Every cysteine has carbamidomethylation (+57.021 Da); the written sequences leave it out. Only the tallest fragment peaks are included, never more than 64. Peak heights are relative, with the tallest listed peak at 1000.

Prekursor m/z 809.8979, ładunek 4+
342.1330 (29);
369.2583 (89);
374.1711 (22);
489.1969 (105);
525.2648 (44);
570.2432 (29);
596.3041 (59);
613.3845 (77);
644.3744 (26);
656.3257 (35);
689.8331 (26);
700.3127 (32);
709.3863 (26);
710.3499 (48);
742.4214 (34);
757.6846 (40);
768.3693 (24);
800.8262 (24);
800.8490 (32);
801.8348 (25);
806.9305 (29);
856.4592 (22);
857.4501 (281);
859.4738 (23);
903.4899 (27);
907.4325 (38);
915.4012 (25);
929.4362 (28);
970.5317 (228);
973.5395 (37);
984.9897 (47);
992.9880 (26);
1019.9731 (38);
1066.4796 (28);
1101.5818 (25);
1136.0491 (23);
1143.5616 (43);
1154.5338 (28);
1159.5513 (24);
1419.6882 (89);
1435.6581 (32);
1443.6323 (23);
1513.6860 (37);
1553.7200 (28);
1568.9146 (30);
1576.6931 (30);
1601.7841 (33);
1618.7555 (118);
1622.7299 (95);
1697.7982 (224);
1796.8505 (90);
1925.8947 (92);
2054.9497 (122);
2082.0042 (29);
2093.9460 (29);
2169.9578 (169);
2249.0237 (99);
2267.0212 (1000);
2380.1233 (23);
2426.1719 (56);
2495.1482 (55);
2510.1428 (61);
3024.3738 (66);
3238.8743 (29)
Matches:
1. RLVPFEDLPDEEVGSRELDDDTLASYQK: very strong
Formula: C140H218N36O52; Precursor error: +3.2 ppm; Bonds covered: 15 of 27; Protein's organism: Escherichia coli; Precursor neutral mass: 3235.562 Da; Residues the ladder does not order: R1-V3, P4-F5, G14-S15, R16-E17, L18-T22, S25-K28
Assignments: 369.2583 -> b3, 374.1711 -> internal-PFE, 489.1969 -> internal-PFED, 525.2648 -> y4, 596.3041 -> y5, 613.3845 -> b5, 656.3257 -> b11²⁺, 709.3863 -> y6, 742.4214 -> b6, 768.3693 -> y13-H2O²⁺, 857.4501 -> b7, 970.5317 -> b8, 984.9897 -> b17²⁺, 1553.7200 -> y13, 1697.7982 -> y15, 1796.8505 -> y16, 1925.8947 -> y17, 2054.9497 -> y18, 2169.9578 -> y19, 2249.0237 -> y20-H2O, 2267.0212 -> y20, 2380.1233 -> y21, 2495.1482 -> y22, 2510.1428 -> b22-H2O

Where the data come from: Organisms in this study: Saccharomyces cerevisiae and Escherichia coli str. K-12 substr. W3110. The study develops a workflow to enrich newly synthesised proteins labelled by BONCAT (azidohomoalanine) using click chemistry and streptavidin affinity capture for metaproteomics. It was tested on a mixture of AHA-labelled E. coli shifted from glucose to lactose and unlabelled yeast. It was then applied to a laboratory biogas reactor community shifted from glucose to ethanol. Conditions of this sample: extract: newly synthesised protein eluate (amino acid-blocked streptavidin beads). The digesting enzyme was trypsin. Spectra were acquired on Bruker Daltonics timsTOF series.